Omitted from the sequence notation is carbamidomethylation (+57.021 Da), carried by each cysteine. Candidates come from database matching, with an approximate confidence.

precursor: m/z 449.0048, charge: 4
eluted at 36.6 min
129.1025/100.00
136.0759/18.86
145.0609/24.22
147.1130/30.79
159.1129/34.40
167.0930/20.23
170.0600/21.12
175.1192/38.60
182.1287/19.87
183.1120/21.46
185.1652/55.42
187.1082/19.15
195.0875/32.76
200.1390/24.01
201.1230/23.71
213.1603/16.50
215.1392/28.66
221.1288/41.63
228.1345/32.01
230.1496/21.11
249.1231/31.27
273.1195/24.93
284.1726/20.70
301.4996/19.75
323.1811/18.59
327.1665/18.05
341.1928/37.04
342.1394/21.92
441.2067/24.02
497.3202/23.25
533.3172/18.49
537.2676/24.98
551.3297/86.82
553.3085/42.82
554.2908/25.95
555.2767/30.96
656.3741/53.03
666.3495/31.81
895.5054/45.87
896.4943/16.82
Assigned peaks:
| m/z | ion |
|---|---|
| 129.1025 | y1-H2O |
| 551.3297 | y5 |
| 895.5054 | y8 |
| 553.3085 | y10-NH3^2+ |
| 341.1928 | y3 |
| 666.3495 | y6 |
| 555.2767 | b6-NH3 |
| 147.1130 | y1 |
| 554.2908 | b6-H2O |
| 273.1195 | b3 |
| 145.0609 | b2 |
| 441.2067 | b5-H2O |
| 342.1394 | b4-H2O |
| 284.1726 | y2 |
| 323.1811 | y3-H2O |
Top candidate: SGQSVLVQVTKDPIGHK (confidence 99%)
Elemental formula: C78H133N23O25
Mass error: +3.2 ppm
Share of listed intensity explained: 46%
Backbone bonds with an ion: 8 of 16
Protein: Rne/Rng family ribonuclease (OGH68_11815, A0ABY6I5J3)
Protein's organism: Streptomyces peucetius
Order not fixed by the main ion series: S1-G2, S4-V9, T10-K11, P13-I14

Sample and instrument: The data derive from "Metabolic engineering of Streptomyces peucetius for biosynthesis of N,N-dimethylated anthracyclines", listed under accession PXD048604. Sample origin: Streptomyces peucetius subsp. caesius. The enzyme used for digestion was trypsin. Note that the data were acquired on Q Exactive HF with HCD fragmentation.